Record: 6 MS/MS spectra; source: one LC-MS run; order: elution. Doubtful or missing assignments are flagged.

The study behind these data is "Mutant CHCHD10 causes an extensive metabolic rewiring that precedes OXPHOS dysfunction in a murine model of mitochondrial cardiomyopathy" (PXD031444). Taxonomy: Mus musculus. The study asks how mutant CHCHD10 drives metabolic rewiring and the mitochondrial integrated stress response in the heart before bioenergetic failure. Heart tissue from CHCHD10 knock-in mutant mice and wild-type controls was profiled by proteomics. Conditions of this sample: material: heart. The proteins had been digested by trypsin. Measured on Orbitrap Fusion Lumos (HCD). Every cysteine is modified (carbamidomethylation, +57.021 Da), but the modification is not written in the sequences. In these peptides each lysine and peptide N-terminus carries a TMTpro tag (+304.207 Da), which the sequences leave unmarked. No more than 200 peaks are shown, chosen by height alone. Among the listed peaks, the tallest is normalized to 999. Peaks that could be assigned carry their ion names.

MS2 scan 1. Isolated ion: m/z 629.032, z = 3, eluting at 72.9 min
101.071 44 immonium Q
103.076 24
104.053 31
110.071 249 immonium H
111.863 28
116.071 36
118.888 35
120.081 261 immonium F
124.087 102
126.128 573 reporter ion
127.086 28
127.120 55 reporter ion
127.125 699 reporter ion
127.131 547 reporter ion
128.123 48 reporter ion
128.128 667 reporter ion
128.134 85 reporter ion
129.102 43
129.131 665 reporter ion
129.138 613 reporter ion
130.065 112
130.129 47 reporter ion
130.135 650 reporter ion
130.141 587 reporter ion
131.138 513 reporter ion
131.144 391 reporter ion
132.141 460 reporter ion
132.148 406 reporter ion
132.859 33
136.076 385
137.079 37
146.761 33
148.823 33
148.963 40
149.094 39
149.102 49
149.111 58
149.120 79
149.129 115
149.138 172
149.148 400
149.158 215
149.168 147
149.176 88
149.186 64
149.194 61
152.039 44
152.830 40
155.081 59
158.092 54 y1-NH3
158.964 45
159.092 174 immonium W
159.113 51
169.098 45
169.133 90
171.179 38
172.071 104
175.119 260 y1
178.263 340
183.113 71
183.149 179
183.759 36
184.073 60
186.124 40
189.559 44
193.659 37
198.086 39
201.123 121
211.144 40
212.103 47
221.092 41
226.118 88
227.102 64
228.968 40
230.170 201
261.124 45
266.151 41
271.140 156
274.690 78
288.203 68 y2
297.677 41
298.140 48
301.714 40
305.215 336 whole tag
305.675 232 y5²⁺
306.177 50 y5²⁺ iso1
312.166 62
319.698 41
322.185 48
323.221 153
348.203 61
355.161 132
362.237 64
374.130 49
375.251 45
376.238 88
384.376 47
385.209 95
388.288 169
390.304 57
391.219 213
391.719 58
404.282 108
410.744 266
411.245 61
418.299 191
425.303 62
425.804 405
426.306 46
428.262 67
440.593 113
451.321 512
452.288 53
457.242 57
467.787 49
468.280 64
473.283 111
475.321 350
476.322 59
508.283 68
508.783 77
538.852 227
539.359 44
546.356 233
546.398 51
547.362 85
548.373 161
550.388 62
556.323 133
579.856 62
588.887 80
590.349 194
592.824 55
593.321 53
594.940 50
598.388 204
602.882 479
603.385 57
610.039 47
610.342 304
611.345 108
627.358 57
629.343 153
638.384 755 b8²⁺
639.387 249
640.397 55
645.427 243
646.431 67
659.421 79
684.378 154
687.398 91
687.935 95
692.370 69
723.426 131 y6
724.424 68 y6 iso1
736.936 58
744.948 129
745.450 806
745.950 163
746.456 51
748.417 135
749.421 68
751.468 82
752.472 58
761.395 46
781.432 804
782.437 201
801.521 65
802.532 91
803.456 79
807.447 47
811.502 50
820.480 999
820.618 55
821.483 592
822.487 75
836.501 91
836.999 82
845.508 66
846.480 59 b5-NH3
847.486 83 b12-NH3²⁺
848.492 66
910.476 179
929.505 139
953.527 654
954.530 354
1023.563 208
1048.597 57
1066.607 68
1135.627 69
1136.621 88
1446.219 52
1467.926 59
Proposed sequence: AFSRPWLLQGHIR
Probability correct: 40%
Apparently also in the isolation window: GLYLSDIPIHNALR [z=3] - 473.283 is y4; 475.321 is b2; 610.342 is y5; 751.468 is b4; 820.480 is y7; 953.527 is b6; 1048.597 is y9; 1066.607 is b7; 1135.627 is y10

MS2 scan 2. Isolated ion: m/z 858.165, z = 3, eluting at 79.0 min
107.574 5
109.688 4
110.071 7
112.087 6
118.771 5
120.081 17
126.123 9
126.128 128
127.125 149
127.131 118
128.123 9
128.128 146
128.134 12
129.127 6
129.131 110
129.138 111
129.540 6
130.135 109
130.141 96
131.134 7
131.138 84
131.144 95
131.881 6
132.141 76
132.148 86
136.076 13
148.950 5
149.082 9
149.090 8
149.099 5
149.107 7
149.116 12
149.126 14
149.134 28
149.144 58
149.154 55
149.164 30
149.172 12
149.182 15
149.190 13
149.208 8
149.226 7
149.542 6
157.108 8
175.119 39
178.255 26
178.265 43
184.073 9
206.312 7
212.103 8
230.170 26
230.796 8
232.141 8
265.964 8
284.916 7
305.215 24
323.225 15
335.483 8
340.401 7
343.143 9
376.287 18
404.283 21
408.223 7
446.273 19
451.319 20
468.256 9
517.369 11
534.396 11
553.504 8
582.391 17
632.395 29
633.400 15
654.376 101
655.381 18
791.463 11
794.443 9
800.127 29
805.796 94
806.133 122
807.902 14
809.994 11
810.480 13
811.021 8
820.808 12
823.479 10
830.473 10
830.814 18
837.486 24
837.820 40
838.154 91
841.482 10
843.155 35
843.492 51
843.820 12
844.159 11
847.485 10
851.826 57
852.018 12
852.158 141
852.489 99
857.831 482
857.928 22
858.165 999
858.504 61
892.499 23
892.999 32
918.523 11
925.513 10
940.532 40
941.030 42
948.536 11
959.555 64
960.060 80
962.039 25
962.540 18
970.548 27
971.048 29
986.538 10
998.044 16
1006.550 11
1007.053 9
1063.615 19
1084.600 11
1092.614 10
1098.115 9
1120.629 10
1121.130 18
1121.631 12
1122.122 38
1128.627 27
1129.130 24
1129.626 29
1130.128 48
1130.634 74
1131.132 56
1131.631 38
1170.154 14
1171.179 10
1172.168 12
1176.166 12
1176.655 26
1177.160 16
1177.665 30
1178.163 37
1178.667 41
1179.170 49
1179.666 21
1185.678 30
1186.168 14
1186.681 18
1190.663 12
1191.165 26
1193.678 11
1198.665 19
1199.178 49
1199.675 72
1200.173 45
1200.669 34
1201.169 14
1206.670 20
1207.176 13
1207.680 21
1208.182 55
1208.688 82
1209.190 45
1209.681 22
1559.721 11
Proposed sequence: no peptide assigned

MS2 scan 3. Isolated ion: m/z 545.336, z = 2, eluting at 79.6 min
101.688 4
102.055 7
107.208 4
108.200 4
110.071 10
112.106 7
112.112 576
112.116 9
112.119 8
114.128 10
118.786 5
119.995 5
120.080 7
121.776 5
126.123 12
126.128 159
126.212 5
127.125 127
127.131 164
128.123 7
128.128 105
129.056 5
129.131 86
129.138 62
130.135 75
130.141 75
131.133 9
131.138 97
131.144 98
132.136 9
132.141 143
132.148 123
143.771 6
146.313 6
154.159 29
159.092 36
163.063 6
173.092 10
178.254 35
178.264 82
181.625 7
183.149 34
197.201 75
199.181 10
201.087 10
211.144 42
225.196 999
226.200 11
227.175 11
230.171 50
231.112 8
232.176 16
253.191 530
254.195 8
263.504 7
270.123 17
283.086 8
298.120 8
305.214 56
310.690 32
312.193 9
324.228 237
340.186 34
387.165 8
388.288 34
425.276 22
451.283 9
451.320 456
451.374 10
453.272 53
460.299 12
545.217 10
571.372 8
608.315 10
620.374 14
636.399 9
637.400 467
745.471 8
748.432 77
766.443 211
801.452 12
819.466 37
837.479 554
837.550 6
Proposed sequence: no reliable match

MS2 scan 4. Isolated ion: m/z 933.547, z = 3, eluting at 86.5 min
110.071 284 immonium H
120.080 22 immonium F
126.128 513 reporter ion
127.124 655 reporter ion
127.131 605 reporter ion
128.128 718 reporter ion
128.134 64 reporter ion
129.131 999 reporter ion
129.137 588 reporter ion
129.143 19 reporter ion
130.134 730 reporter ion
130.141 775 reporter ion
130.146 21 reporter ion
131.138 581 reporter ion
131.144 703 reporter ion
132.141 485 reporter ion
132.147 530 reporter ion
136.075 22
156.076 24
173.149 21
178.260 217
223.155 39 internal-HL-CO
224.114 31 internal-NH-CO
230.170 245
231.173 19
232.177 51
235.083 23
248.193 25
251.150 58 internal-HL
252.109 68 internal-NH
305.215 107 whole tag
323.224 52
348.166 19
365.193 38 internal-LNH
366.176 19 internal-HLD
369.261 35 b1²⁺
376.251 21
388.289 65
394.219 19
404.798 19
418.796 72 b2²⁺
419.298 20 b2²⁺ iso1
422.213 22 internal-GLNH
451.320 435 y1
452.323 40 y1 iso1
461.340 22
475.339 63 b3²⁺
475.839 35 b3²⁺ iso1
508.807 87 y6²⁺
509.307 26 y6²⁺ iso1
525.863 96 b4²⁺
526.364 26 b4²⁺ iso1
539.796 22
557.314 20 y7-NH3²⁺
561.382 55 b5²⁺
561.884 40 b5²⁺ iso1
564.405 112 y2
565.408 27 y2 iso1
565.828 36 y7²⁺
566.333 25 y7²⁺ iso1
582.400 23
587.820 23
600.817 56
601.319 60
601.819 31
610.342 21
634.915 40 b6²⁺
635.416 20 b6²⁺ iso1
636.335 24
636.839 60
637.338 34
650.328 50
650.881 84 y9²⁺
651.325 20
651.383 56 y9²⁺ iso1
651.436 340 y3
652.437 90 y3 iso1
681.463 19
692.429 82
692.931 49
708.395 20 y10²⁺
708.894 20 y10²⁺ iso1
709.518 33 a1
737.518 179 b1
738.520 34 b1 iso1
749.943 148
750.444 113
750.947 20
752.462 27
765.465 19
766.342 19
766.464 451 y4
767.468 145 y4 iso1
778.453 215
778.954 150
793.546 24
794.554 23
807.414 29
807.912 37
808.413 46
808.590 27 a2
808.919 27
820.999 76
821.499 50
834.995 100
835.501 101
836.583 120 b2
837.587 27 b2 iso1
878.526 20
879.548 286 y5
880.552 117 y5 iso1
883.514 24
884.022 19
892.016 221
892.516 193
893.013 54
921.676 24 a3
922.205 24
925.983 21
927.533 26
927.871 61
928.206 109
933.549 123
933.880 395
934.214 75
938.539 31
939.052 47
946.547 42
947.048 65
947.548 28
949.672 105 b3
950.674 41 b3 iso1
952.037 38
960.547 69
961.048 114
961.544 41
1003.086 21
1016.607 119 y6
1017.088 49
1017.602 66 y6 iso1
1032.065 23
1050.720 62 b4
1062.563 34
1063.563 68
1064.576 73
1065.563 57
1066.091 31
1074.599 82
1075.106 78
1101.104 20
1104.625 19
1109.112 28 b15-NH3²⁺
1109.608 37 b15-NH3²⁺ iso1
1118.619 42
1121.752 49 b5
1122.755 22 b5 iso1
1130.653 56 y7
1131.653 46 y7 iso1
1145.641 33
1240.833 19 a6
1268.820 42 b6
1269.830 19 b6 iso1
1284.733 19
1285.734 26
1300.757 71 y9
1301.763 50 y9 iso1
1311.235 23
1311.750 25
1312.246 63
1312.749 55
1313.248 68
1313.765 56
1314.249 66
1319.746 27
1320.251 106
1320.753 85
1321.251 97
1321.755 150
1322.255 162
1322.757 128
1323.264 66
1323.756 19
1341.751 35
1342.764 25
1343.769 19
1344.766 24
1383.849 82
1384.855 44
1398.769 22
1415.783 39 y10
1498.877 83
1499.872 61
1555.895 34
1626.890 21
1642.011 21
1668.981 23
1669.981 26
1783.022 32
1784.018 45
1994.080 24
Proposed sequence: KVITAFNDGLNHLDSLK selected as M+1
Probability correct: 90%
Mods: only the fixed ones
Elemental formula: C108[13C]21H212N26[15N]6O35
Calculated mass: 2796.6319 Da
Matched intensity: 65%
Backbone bonds with an ion: 15 of 16

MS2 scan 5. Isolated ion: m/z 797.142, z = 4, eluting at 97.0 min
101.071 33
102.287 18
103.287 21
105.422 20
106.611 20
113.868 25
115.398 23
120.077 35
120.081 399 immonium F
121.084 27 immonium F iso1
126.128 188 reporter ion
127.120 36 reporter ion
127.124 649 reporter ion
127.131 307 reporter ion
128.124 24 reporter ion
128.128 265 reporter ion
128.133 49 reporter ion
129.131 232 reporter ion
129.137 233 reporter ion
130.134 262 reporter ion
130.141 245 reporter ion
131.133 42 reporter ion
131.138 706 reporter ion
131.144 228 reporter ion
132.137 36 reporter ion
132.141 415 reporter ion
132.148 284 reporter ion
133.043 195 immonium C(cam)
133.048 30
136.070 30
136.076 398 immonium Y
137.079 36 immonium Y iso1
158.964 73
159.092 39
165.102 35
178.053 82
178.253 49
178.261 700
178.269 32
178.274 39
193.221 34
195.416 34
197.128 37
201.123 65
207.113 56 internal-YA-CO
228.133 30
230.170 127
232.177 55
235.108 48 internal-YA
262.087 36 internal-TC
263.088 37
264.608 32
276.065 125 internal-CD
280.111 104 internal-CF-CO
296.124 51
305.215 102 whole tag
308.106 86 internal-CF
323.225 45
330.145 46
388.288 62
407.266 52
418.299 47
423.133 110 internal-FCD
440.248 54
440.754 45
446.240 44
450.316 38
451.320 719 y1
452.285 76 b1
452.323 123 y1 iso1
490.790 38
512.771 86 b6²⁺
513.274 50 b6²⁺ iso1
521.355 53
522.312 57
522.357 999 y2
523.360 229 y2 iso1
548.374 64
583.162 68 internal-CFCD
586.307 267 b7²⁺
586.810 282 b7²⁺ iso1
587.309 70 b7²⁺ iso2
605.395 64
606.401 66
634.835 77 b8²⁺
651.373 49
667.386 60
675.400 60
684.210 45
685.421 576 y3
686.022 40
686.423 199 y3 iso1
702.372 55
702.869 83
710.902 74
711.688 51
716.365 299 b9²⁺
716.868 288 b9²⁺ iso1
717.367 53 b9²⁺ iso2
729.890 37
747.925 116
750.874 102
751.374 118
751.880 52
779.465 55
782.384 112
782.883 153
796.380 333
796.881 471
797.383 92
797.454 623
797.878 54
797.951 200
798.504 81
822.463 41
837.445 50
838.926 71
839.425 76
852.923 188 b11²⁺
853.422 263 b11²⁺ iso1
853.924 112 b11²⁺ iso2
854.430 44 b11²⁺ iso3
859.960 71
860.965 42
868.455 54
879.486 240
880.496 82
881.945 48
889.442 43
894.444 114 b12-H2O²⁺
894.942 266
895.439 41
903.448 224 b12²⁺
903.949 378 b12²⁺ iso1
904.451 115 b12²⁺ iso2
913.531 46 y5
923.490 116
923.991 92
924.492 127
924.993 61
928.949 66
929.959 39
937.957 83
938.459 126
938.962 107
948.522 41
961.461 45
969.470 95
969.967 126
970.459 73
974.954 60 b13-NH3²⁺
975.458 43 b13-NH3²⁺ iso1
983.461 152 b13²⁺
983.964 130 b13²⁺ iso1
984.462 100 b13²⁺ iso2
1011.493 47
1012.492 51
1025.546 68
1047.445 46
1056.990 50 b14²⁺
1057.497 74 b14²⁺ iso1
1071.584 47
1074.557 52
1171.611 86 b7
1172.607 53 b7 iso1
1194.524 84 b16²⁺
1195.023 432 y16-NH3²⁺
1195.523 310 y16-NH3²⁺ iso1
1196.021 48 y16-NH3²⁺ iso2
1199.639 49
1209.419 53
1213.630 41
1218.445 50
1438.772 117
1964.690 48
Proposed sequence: FTARDEFPYCLTCFCDLYAK
Probability correct: 99%
Mods: only the fixed ones
Elemental formula: C132[13C]14H215N29[15N]4O40S3
Calculated mass: 3184.5317 Da
Matched intensity: 61%
Backbone bonds with an ion: 14 of 19
Protein's organism: Mus musculus

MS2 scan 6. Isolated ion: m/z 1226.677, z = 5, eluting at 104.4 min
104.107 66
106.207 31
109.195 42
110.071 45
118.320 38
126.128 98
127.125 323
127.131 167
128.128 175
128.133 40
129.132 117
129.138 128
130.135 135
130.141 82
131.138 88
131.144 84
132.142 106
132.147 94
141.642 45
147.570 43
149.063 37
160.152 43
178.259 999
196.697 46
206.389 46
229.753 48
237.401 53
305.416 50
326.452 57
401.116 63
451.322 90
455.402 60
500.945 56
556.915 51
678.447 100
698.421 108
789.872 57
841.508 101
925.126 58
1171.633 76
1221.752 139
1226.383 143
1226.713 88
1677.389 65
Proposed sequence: no peptide assigned